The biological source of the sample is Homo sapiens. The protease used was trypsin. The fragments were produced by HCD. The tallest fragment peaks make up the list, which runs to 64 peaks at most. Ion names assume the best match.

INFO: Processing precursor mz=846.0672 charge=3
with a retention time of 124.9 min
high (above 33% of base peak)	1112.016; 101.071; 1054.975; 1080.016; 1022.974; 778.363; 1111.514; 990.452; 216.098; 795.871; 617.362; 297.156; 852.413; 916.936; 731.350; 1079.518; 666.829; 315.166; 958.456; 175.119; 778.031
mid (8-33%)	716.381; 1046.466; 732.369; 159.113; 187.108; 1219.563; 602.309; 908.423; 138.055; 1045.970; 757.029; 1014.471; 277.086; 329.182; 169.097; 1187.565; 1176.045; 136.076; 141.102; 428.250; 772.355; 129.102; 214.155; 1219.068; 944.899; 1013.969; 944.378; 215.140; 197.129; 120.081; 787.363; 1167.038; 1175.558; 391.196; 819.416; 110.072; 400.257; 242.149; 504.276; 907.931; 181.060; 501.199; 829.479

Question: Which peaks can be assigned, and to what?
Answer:
* 175.119 = y1 +R
* 391.196 = y3 +SE
* 504.276 = y4 +L
* 617.362 = y5 +L
* 819.416 = y7 +SD
* 602.309 = y10 2+ +RNN
* 666.829 = y11 2+ +E
* 731.350 = y12 2+ +E
* 795.871 = y13 2+ +E
* 852.413 = y14 2+ +L
* 916.936 = y15 2+ +E
* 990.452 = y16 2+ +M(+15.99)
* 1054.975 = y17 2+ +E
* 1111.514 = y18 2+ +L
* 1219.068 = y20 2+ +SQ
* 187.108 = b2 +VS
* 315.166 = b3 +Q
* 428.250 = b4 +L
* 787.363 = y13-NH3 2+
* 907.931 = y15-H2O 2+
* 908.423 = y15-NH3 2+
* 958.456 = y16-CH4SO 2+
* 1022.974 = y17-CH4SO 2+
* 1045.970 = y17-H2O 2+
* 1046.466 = y17-NH3 2+
* 1079.518 = y18-CH4SO 2+
* 1167.038 = y19-NH3 2+
* 169.097 = b2-H2O
* 297.156 = b3-H2O
* 159.113 = a2
* 400.257 = a4
* 214.155 = QL-CO internal
* 216.098 = SQ internal
* 242.149 = QL internal
* 277.086 = EM(+15.99) internal
* 329.182 = SQL internal
* 101.071 = imm. Q
* 1080.016 = y18-CH4SO 2+ iso1
* 1112.016 = y18 2+ iso1
* 1219.563 = y20 2+ iso1

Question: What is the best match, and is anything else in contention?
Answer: VSQLEM(+15.99)ELEEERNNSDLLSER
Posterior probability: 99%

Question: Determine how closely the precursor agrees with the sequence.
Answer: m/z (calc) = 846.0659; error = +1.5 ppm.

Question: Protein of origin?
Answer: Cingulin-like protein 1 (CGNL1, Q0VF96), residues 1070 to 1090.

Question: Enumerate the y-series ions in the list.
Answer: y1, y3, y4, y5, y7, y10, y11, y12, y13, y14, y15, y16, y17, y18 and y20.

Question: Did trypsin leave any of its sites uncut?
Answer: 1 altogether: after R12.